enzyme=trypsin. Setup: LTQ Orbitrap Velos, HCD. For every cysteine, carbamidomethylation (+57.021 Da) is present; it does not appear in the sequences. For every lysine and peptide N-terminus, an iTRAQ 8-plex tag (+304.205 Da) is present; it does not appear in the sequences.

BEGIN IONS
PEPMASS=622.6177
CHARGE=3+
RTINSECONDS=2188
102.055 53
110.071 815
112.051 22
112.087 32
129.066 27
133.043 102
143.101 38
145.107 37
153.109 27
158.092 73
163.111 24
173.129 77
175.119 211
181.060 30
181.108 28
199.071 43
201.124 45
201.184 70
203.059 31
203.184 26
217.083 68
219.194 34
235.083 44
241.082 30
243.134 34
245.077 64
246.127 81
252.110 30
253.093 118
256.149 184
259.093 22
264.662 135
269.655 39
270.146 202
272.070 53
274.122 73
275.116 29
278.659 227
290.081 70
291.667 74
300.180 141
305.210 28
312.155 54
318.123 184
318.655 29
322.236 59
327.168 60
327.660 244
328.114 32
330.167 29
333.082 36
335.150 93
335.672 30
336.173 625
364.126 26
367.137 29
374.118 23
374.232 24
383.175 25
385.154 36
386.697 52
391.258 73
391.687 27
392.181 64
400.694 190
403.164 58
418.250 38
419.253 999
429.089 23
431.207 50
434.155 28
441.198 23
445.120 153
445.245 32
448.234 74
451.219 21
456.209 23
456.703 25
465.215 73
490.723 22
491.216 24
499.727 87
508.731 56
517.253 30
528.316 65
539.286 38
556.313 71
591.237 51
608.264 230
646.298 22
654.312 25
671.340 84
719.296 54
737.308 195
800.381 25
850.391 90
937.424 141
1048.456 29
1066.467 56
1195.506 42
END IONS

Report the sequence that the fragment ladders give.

Charge 3+ and m/z 622.6177 put the neutral mass of the precursor at 1864.831 Da.

y series | from C-terminus | start H2O + H+ (19.018):
y1 175.119: +156.101 = R
y2 335.150: +160.031 = C(+57.02)
y3 448.234: +113.084 = L/I
y4 608.264: +160.030 = C(+57.02)
y5 737.308: +129.044 = E
y6 850.391: +113.083 = L/I
y7 937.424: +87.033 = S
y8 1066.467: +129.043 = E
y9 1195.506: +129.039 = E
Spacing between the final y ion and MH+: 670.33 = a stretch of undetermined residues

We read the b series from the N-terminus, starting from a proton (1.007):
b1 419.253: +418.246 = N with the terminal +304.21
b2 556.313: +137.060 = H
b3 671.340: +115.027 = D
b4 800.381: +129.041 = E

NHDEESLECLCR is the matched peptide, and its calculated mass is 1864.835 Da. The masses do not tell L from I, so that choice is not read from the ladders.

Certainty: near certain, 99%
Peaks accounted for: 102.055 [Imm-E], 110.071 [Imm-H], 112.087 [Imm-R-NH3], 133.043 [Imm-C(cam)], 158.092 [y1-NH3+], 173.129 [int. SL-CO], 175.119 [y1+], 199.071 [int. ES-H2O], 201.124 [int. SL], 217.083 [int. ES], 241.082 [int. EE-H2O], 243.134 [int. LE], 245.077 [int. DE], 246.127 [int. CL-CO], 253.093 [int. HD], 259.093 [int. EE], 269.655 [b2-H2O++], 270.146 [b2-NH3++], 272.070 [int. EC-H2O], 274.122 [int. CL], 278.659 [b2++], 290.081 [int. EC], 305.210 [intact tag], 312.155 [int. ESL-H2O], 318.123 [y2-NH3+], 327.168 [b3-H2O++], 327.660 [b3-NH3++], 330.167 [int. ESL], 335.150 [y2+], 336.173 [b3++], 374.118 [int. DEE], 385.154 [int. LEC-H2O], 391.258 [a1+], 391.687 [b4-H2O++], 392.181 [b4-NH3++], 400.694 [b4++], 403.164 [int. LEC], 419.253 [b1+], 431.207 [y3-NH3+], 434.155 [int. CLC], 448.234 [y3+], 456.209 [b5-H2O++], 456.703 [b5-NH3++], 465.215 [b5++], 499.727 [b6-H2O++], 508.731 [b6++], 528.316 [a2+], 539.286 [b2-NH3+], 556.313 [b2+], 591.237 [y4-NH3+], 608.264 [y4+], 654.312 [b3-NH3+], 671.340 [b3+], 719.296 [y5-H2O+], 737.308 [y5+], 800.381 [b4+], 850.391 [y6+], 937.424 [y7+], 1048.456 [y8-H2O+], 1066.467 [y8+], 1195.506 [y9+]